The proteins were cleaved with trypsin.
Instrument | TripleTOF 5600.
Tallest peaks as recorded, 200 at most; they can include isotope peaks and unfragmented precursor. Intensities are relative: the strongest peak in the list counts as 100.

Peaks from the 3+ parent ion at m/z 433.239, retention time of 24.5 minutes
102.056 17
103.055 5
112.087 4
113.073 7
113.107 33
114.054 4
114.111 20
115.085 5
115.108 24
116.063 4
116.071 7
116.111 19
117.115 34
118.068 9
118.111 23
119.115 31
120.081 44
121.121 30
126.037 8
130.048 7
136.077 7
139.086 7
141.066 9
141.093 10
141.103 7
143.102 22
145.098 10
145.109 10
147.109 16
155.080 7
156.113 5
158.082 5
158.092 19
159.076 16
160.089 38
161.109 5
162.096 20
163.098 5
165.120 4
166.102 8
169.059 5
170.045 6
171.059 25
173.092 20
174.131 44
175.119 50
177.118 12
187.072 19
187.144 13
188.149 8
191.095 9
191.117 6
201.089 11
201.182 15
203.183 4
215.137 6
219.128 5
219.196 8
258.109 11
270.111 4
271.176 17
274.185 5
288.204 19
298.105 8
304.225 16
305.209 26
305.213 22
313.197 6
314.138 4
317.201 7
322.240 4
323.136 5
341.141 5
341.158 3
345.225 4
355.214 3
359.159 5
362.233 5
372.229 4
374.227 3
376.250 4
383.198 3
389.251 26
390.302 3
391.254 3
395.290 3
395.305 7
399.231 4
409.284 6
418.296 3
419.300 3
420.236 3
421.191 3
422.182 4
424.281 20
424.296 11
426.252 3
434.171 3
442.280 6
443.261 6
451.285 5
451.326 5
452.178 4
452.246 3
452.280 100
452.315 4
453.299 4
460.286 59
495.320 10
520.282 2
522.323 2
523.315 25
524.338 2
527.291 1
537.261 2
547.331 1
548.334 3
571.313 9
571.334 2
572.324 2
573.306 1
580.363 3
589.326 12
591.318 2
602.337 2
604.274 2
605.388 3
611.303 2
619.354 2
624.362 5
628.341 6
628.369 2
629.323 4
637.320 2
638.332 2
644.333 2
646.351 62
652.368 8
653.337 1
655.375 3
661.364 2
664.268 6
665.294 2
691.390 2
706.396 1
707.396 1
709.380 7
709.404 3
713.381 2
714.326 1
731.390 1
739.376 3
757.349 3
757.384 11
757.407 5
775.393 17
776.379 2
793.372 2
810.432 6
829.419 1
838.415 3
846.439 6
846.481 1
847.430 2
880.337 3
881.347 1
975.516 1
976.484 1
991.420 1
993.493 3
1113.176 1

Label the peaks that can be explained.
175.119 [y1 +R], 288.204 [y2 +L], 389.251 [y3 +T], 460.286 [y4 +A], 589.326 [y5 +E], 646.351 [y6 +G], 775.393 [y7 +E], 846.439 [y8 +A], 452.280 [b1 +[iTRAQ8plex]-F], 523.315 [b2 +A], 652.368 [b3 +E], 709.380 [b4 +G], 838.415 [b5 +E], 158.092 [y1-NH3], 271.176 [y2-NH3], 372.229 [y3-NH3], 442.280 [y4-H2O], 443.261 [y4-NH3], 571.313 [y5-H2O], 628.341 [y6-H2O], 629.323 [y6-NH3], 757.384 [y7-H2O], 829.419 [y8-NH3], 424.281 [a1], 495.320 [a2], 624.362 [a3], 810.432 [a5], 145.098 [AT-CO internal], 155.080 [AT-H2O internal], 159.076 [EG-CO internal], 169.059 [EG-H2O internal], 173.092 [AT internal], 187.072 [EG internal], 187.144 [TL-CO internal], 201.089 [AE internal], 215.137 [TL internal], 258.109 [AEG internal], 102.056 [Imm-E], 112.087 [Imm-R-NH3], 305.213 [tag ion], 113.107 [reporter ion], 114.111 [reporter ion], 115.108 [reporter ion], 116.111 [reporter ion], 117.115 [reporter ion], 118.111 [reporter ion], 119.115 [reporter ion], 121.121 [reporter ion]

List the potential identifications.
[iTRAQ8plex]-FAEGEATLR (very high)